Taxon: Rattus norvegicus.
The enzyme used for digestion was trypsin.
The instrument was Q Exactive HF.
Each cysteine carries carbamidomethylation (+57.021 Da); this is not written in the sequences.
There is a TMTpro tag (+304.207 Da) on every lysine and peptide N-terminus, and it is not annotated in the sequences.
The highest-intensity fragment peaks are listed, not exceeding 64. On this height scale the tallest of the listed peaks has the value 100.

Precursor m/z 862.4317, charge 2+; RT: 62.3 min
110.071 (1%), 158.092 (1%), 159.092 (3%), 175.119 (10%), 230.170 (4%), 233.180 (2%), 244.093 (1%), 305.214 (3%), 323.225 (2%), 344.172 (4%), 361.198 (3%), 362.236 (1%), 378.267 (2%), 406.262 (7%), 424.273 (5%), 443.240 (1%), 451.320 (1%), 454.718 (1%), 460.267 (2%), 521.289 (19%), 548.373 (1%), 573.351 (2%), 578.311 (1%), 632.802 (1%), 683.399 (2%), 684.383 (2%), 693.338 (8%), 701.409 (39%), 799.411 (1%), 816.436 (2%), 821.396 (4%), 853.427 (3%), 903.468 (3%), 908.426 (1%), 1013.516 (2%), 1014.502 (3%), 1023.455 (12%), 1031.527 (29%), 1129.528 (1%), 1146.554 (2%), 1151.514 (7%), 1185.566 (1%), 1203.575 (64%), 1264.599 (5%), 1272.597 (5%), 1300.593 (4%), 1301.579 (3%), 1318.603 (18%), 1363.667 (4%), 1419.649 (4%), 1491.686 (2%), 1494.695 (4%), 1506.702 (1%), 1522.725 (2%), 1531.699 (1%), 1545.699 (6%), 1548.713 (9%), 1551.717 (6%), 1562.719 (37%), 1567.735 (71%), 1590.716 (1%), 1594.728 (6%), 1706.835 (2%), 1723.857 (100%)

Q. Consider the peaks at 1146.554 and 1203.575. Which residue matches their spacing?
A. It works out to 57.021, which fits glycine (G) (residue mass 57.021).

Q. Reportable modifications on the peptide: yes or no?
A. Yep: deamidation on N2.

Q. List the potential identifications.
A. TN[Deamidated]GDQSDQLVWR
Match confidence: near certain

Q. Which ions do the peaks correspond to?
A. 175.119 y1; 361.198 y2; 460.267 y3; 573.351 y4; 701.409 y5; 816.436 y6; 903.468 y7; 1031.527 y8; 1146.554 y9; 1203.575 y10; 1318.603 y11; 406.262 b1; 521.289 b2; 578.311 b3; 693.338 b4; 821.396 b5; 908.426 b6; 1023.455 b7; 1151.514 b8; 1264.599 b9; 1363.667 b10; 158.092 y1-NH3; 344.172 y2-NH3; 443.240 y3-NH3; 684.383 y5-NH3; 799.411 y6-NH3; 1013.516 y8-H2O; 1014.502 y8-NH3; 1129.528 y9-NH3; 1185.566 y10-H2O; 1300.593 y11-H2O; 1301.579 y11-NH3; 378.267 a1; 853.427 prec-H2O^2; 1723.857 prec; 244.093 internal DQ; 159.092 imm W; 305.214 cleaved tag

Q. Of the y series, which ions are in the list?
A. y1, y2, y3, y4, y5, y6, y7, y8, y9, y10 and y11.

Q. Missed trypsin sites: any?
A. There are none.

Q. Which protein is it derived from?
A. Copine-6 (Cpne6, A6KH05), residues 181 to 192.